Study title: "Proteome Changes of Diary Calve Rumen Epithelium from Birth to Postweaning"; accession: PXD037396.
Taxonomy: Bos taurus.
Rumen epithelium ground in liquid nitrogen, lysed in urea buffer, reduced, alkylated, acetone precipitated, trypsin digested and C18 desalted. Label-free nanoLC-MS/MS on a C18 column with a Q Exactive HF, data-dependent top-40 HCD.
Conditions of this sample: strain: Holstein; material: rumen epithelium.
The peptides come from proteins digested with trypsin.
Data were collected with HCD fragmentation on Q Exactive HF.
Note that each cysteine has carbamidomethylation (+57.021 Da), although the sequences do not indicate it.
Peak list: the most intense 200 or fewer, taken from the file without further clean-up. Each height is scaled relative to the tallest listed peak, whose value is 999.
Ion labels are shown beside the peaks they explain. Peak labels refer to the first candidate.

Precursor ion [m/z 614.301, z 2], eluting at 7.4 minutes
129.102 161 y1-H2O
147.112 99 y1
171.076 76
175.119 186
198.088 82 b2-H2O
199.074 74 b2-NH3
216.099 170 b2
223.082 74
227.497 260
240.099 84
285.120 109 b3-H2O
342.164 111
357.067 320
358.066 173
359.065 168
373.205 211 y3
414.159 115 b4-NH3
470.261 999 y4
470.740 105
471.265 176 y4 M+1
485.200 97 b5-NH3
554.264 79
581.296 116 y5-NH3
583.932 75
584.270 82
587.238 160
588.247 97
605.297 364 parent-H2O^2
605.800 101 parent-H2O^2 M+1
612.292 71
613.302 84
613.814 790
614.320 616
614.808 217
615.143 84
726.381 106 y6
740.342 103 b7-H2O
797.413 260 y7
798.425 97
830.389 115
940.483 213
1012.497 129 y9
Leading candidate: QSSQAQQPPEK (secure)
Modified residues: none
Elemental formula: C50H82N16O20
Backbone bonds with an ion: 6 of 10
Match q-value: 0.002
Order taken from the database: Q1-S2, S3-Q4, P9-E10